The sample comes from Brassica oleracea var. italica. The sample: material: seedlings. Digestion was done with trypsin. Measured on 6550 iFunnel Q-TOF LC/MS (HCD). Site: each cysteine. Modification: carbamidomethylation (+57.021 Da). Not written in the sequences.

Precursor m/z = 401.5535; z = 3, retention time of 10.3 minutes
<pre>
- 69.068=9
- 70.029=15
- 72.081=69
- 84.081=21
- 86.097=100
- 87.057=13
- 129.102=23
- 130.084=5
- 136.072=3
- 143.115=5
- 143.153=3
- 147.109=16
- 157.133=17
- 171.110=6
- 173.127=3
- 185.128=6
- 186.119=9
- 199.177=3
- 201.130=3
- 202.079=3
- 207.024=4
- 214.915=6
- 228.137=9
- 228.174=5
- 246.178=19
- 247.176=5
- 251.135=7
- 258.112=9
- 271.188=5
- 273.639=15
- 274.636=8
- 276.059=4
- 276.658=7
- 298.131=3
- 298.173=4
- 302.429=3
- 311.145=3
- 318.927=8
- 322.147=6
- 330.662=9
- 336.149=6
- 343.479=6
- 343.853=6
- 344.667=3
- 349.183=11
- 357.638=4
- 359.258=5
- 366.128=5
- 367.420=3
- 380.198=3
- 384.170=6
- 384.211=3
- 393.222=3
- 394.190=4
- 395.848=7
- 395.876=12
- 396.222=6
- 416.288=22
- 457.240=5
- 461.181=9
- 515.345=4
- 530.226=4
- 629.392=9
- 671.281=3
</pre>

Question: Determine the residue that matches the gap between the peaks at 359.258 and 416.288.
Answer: The distance between the peaks is 57.030, which fits the residue mass of glycine (G), 57.021.

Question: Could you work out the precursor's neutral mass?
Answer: That works out to 1201.639 Da: (m/z − 1.00728) × 3.

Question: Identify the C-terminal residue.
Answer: Lysine (K)

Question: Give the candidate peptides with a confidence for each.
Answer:
- GKDCINVGIVK (99%)

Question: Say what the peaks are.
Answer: y1+ (147.109); y2+ (246.178); y3+ (359.258); y4+ (416.288); y5+ (515.345); y6+ (629.392); b2+ (186.119); b4+ (461.181); b7++ (394.190); y1-H2O+ (129.102); y1-NH3+ (130.084); b6-NH3+ (671.281); b6-NH3++ (336.149); parent-NH3+++ (395.876); int. GI (171.110); Imm-V (72.081); Imm-K-NH3 (84.081); Imm-L/I (86.097)